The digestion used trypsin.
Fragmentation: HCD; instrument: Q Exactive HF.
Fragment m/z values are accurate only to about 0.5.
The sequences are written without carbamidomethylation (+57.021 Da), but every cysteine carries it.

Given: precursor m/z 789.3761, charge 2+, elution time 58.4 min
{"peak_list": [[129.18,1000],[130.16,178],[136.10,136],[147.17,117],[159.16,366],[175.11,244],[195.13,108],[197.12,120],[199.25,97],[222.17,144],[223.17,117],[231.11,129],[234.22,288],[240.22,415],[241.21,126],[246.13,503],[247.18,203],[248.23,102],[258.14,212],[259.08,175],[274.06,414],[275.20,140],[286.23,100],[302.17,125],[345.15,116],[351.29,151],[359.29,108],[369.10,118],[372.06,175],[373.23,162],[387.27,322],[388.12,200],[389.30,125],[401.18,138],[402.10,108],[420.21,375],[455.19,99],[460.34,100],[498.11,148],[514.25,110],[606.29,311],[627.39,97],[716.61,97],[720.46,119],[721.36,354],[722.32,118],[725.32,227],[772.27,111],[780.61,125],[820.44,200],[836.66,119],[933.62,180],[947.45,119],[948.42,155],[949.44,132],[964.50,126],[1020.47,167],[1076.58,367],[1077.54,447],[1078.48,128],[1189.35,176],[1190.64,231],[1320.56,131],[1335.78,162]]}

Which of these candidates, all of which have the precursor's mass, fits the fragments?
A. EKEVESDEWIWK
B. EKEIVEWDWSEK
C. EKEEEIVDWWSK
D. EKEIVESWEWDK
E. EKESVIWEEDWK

Answer: C (EKEEEIVDWWSK). Matched b and y ions by option: 7 for A, 7 for B, 12 for C, 7 for D and 6 for E.

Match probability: 0.99
Marked peaks: y1 +K at 147.17, y2 +S at 234.22, y3 +W at 420.21, y4 +W at 606.29, y5 +D at 721.36, y6 +V at 820.44, y7 +I at 933.62, y10 +EEE at 1320.56, b2 +EK at 258.14, b3 +E at 387.27, y1-H2O at 129.18, b2-H2O at 240.22, b5-H2O at 627.39, a3 at 359.29, p-H2O^2 at 780.61, imm W at 159.16, y5 M+1 at 722.32